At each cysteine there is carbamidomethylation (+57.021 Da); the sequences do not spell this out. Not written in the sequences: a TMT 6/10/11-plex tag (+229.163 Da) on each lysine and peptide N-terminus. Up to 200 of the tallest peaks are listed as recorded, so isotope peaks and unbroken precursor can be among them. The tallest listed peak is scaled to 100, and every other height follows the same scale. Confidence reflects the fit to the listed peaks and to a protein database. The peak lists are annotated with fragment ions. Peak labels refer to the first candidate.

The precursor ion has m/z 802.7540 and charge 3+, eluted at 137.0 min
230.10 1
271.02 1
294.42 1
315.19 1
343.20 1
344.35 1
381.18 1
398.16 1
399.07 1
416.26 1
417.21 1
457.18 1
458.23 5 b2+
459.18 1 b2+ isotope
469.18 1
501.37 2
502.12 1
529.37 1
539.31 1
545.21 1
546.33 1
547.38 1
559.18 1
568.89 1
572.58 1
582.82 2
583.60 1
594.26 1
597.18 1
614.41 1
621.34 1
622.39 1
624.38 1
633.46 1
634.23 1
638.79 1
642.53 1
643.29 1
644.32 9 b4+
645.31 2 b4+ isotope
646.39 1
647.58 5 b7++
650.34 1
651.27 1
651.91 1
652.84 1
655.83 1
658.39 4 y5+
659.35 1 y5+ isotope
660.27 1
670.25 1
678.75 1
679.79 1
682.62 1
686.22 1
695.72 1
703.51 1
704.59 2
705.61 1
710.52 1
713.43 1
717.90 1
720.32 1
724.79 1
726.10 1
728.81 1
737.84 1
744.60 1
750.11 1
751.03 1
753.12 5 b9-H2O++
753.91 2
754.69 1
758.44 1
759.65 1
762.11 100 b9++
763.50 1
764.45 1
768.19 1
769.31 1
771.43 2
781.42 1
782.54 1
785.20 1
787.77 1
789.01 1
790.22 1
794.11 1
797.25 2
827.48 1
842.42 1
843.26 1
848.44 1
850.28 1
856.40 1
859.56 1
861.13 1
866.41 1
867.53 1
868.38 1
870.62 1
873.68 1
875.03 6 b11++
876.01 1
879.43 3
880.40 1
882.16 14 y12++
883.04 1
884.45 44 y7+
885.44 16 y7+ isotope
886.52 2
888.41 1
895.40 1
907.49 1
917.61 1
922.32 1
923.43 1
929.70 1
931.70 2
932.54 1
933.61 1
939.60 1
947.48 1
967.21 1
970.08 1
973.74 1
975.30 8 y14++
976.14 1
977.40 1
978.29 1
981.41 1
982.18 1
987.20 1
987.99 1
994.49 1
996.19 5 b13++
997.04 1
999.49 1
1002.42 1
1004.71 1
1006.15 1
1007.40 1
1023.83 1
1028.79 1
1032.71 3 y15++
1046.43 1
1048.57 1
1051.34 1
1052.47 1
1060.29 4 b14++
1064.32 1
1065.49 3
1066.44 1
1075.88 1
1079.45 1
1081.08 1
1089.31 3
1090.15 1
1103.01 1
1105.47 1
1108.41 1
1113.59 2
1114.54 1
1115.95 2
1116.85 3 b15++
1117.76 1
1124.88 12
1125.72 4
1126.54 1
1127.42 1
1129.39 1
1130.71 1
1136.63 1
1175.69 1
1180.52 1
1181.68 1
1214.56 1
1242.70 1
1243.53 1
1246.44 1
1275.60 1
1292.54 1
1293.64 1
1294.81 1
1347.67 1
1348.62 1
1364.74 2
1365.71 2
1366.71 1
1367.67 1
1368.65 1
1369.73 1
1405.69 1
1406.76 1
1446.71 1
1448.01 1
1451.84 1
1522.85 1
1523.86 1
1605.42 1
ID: LDADKYENDPELEQIR - near certain
Modifications: only the fixed ones | Chemical formula: C99[13C]8H170N24[15N]2O36 | Bonds covered: 9 of 15 | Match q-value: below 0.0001 | From protein: Acireductone dioxygenase (Adi1, Q562C9) | Protein positions: 41-56 | Protein's organism: Rattus norvegicus | Neutral mass: 2405.240 Da

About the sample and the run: Derived from Rattus norvegicus. Conditions of this sample: strain: Han Wistar (RjHan:WI); time: 12 weeks on diet; diet: CDAA and CSAA animals mixed in one TMT plex. Proteolysis was carried out with trypsin. Run on Orbitrap Fusion Lumos, fragmented with CID. Fragment m/z values are accurate only to about 0.5.